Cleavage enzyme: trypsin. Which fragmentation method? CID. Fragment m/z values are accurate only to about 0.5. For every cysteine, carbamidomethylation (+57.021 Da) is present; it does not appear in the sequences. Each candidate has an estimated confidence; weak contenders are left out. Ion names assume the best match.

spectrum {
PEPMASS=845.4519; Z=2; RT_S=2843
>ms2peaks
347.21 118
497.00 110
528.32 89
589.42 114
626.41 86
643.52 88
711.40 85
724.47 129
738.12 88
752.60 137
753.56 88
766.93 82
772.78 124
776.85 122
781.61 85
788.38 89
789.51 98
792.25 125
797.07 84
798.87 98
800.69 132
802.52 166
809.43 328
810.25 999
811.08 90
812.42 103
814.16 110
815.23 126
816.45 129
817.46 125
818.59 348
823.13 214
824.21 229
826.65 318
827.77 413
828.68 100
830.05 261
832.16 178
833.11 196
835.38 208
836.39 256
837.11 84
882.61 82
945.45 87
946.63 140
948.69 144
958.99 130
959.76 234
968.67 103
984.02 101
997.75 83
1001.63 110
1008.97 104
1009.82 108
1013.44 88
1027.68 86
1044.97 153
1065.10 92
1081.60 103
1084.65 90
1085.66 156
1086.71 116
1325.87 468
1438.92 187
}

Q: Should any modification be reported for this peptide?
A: None to report.

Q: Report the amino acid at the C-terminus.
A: K = lysine.

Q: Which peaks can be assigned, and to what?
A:
528.32: y(4)
643.52: y(5)
968.67: y(8)
1081.60: y(9)
1325.87: y(11)
1438.92: y(12)
948.69: b(8)
626.41: y(5)-17
724.47: y(6)-18
347.21: b(3)-18
818.59: b(7)-17

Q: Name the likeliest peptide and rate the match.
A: HNLPFLLLVDDEHK [confident]